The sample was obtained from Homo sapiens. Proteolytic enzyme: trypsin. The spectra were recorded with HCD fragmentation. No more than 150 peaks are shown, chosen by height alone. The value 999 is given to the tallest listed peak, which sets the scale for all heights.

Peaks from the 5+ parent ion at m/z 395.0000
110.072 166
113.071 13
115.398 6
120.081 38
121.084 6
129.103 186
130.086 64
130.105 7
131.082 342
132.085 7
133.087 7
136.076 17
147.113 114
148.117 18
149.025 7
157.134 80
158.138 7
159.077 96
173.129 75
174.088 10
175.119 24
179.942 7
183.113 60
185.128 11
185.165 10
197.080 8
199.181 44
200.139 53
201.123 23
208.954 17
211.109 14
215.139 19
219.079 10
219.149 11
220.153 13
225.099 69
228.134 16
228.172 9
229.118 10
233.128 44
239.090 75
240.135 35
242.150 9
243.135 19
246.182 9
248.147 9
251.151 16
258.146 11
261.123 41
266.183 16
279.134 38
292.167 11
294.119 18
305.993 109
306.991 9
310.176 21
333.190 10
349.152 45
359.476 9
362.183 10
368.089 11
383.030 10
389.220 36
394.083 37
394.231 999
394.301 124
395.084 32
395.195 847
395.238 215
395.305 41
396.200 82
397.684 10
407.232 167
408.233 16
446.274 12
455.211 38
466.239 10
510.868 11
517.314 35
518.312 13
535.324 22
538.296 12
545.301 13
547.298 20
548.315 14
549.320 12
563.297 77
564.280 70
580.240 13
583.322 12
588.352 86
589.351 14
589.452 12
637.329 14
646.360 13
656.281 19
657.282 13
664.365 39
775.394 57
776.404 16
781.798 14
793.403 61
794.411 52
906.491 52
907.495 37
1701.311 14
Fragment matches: y1 +K at 147.113, y2 +Y at 310.176, y3 +P at 407.232, y4 +K at 535.324, y5 +E at 664.365, y6 +E at 793.403, y7 +I at 906.491, y10^2 +MVH at 637.329, b2 +SA at 159.077, y1-18 at 129.103, y1-17 at 130.086, y2-18 at 292.167, y3-18 at 389.220, y4-18 at 517.314, y5-18 at 646.360, y6-18 at 775.394, y9-17^2 at 563.297, a2 at 131.082, internal AL-28 at 157.134, internal AL at 185.128, internal LN(deam)-28 at 201.123, internal IE-28 at 215.139, internal SM at 219.079, internal SH at 225.099, internal LN(deam) at 229.118, internal PY-28 at 233.128, internal EK-18 at 240.135, internal IE at 243.135, internal HI at 251.151, internal EK at 258.146, internal PY at 261.123, immonium H at 110.072, immonium Y at 136.076, y1-18 13C at 130.105, a2 13C at 132.085, y1 13C at 148.117, internal AL-28 13C at 158.138, y3 13C at 408.233, y6-18 13C at 776.404, y6 13C at 794.411, y7 13C at 907.495
Plausible peptides: {"SALN(deam)SHSMVHIEEKPYK": "98%"}
Theoretical neutral mass: 1969.9568 Da | Bond coverage: 9 of 16 | Protein: Zinc finger protein 221 (ZNF221, Q9UK13)